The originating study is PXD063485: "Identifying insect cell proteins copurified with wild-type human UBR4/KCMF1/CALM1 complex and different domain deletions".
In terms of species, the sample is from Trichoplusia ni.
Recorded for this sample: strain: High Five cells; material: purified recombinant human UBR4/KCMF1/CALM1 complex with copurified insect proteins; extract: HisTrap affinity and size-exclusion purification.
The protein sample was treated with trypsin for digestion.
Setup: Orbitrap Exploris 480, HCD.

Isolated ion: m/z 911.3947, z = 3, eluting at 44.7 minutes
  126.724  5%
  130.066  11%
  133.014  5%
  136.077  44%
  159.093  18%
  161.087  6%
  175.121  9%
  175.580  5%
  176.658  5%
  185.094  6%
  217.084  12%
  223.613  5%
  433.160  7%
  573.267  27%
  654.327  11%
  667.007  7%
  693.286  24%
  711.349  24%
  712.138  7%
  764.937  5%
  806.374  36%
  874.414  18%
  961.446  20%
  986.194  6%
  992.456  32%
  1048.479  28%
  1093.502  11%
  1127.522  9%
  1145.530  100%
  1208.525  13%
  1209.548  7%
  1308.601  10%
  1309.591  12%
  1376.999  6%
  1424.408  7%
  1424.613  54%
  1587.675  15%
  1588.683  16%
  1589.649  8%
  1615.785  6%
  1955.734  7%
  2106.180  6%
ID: RYEEDLWTDTDYPSSYGSQTYR (secure, 99%)
PTMs: none
Monoisotopic mass: 2731.1674 Da
Explained intensity: 83%
Bonds covered: 14 of 21
Protein: La-related protein 1-like (LOC113508673, A0A7E5X2W4)
Measured neutral mass: 2731.162 Da
Residues the ladder does not order: R1-D5, S18-Y21
Fragment assignments:
* 175.121 = y1
* 654.327 = y5
* 711.349 = y6
* 874.414 = y7
* 961.446 = y8
* 1048.479 = y9
* 1145.530 = y10
* 573.267 = y10^2
* 1308.601 = y11
* 693.286 = b5
* 806.374 = b6
* 992.456 = b7
* 1093.502 = b8
* 1208.525 = b9
* 1309.591 = b10
* 1424.613 = b11
* 1587.675 = b12
* 1127.522 = y10-H2O
* 185.094 = int. PS
* 217.084 = int. TD
* 433.160 = int. TDTD
* 136.077 = immonium Y
* 159.093 = immonium W
* 1588.683 = b12 M+1